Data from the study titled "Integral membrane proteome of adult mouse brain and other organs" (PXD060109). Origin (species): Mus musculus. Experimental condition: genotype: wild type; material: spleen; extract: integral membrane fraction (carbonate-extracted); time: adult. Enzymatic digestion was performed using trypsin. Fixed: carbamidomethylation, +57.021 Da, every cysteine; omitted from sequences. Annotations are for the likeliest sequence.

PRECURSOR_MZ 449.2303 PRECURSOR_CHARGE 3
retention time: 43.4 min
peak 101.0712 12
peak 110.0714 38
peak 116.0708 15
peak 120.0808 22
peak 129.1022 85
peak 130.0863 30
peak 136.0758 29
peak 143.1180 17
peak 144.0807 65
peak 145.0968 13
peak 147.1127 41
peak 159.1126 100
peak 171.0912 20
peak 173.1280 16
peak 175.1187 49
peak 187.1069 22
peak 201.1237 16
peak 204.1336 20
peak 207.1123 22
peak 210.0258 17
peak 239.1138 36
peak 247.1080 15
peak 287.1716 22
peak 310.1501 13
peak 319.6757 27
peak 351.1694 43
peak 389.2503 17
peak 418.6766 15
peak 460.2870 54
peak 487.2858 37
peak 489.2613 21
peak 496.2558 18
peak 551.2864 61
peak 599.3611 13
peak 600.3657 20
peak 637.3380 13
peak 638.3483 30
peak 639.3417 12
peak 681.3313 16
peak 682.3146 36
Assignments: 147.1127 = y1 +K | 204.1336 = y2 +G | 351.1694 = y3 +M(+15.99) | 551.2864 = y5 +TV | 187.1069 = b2 +SV | 496.2558 = b5 +THA | 682.3146 = b7 +N(+0.98)A | 129.1022 = y1-H2O | 130.0863 = y1-NH3 | 287.1716 = y3-CH4SO | 487.2858 = y5-CH4SO | 489.2613 = b10-H2O²⁺ | 159.1126 = a2 | 310.1501 = internal THA | 110.0714 = imm. H
Candidates, best first:
1. SVTHAN(+0.98)ALTVM(+15.99)GK [fairly high]
Elemental formula: C56H96N16O20S; Calculated monoisotopic mass: 1344.6708 Da; Precursor error: -1.2 ppm; Explained intensity: 50%; Protein's organism: Mus musculus; Precursor neutral mass: 1344.669 Da